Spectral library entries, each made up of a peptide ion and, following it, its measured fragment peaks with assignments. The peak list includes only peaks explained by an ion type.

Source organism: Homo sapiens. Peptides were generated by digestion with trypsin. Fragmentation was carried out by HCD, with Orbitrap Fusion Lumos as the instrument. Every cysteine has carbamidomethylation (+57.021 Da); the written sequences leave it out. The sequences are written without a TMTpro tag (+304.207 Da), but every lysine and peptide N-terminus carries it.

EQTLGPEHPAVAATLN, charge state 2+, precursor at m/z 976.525
110.071(20)[H immonium]  169.097(8)[int. PA]  235.118(6)[int. HP]  246.144(5)[y2]  268.165(14)[int. LGP]  305.214(5)[intact tag]
339.202(17)[int. PAVA]  410.239(10)[int. PAVAA]  421.182(5)[int. GPEH]  434.257(13)[b1]  511.286(10)[int. PAVAAT]  562.315(10)[b2]
598.815(83)[b8 2+]  647.341(29)[b9 2+]  663.363(22)[b3]  682.859(100)[b10 2+]  732.394(87)[b11 2+]  739.396(6)[y8-NH3]
748.453(6)[a4]  756.424(13)[y8]  767.912(69)[b12 2+]  776.446(32)[b4]  803.431(36)[b13 2+]  833.468(28)[b5]
844.949(56)[b14-H2O 2+]  853.954(11)[b14 2+]  901.492(9)[b15-H2O 2+]  967.519(5)[precursor-H2O 2+]  968.012(17)[precursor-NH3 2+]  1031.568(9)[a7]
1059.563(62)[b7]  1119.575(5)[y11]  1168.627(26)[a8]  1176.599(7)[y12]  1196.622(54)[b8]  1364.716(5)[b10]
Probability correct: 99%

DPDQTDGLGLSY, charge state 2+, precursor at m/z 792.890
182.081(18)[y1]  258.145(16)[int. GLS]  269.113(48)[y2]  274.103(15)[int. TDG]  305.214(12)[intact tag]  420.242(81)[b1]
632.321(55)[b3]  760.380(57)[b4]  861.427(12)[b5]  976.454(31)[b6]  1033.475(100)[b7]  1118.564(13)[a8]
1146.559(20)[b8]  1203.580(42)[b9]
Probability correct: 99%

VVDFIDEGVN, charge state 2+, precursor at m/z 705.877
120.081(21)[F immonium]  169.060(2)[int. EG-H2O]  187.071(3)[int. EG]  215.102(3)[y2-NH3]  217.081(6)[int. DE-CO]  227.066(1)[int. DE-H2O]
229.118(10)[int. ID]  232.129(7)[y2]  235.108(1)[int. DF-CO]  245.076(24)[int. DE]  263.102(1)[int. DF]  284.087(2)[int. DEG-H2O]
289.150(1)[y3]  302.098(20)[int. DEG]  305.214(2)[intact tag]  358.160(1)[int. IDE]  376.186(6)[int. DFI]  376.288(4)[a1]
401.165(2)[y4-NH3]  404.283(22)[b1]  415.181(1)[int. IDEG]  491.212(3)[int. DFID]  503.351(16)[b2]  618.378(67)[b3]
737.452(10)[a4]  765.446(100)[b4]  850.536(6)[a5]  860.522(1)[b5-H2O]  878.530(43)[b5]  993.556(43)[b6]
1094.603(2)[a7]  1122.598(11)[b7]  1161.612(3)[b8-H2O]  1179.620(25)[b8]
Probability correct: 99%

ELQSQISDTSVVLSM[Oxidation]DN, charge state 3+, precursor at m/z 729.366
198.087(10)[int. QS-H2O]  201.123(6)[int. IS]  216.098(21)[int. QS]  230.077(5)[y2-H2O]  231.061(10)[y2-NH3]  235.074(34)[int. SM[Oxidation]]
242.150(6)[int. LQ]  248.088(17)[y2]  263.069(16)[int. M[Oxidation]D]  286.103(14)[int. SDT-H2O]  304.113(9)[int. SDT]  331.125(5)[y3-CH4SO]
350.102(30)[int. SM[Oxidation]D]  377.112(5)[y3-H2O]  395.123(26)[y3]  418.157(7)[y4-CH4SO]  434.257(55)[b1]  463.186(11)[int. LSM[Oxidation]D]
464.144(8)[y4-H2O]  465.128(6)[y4-NH3]  482.155(32)[y4]  547.342(65)[b2]  577.228(7)[y5-H2O]  595.239(18)[y5]
675.400(80)[b3]  694.308(10)[y6]  744.421(17)[b4-H2O]  762.432(26)[b4]  862.496(11)[a5]  872.480(18)[b5-H2O]
890.490(100)[b5]  1003.574(36)[b6]  1090.607(9)[b7]  1205.633(6)[b8]  1375.702(10)[b10-H2O]
Probability correct: 99%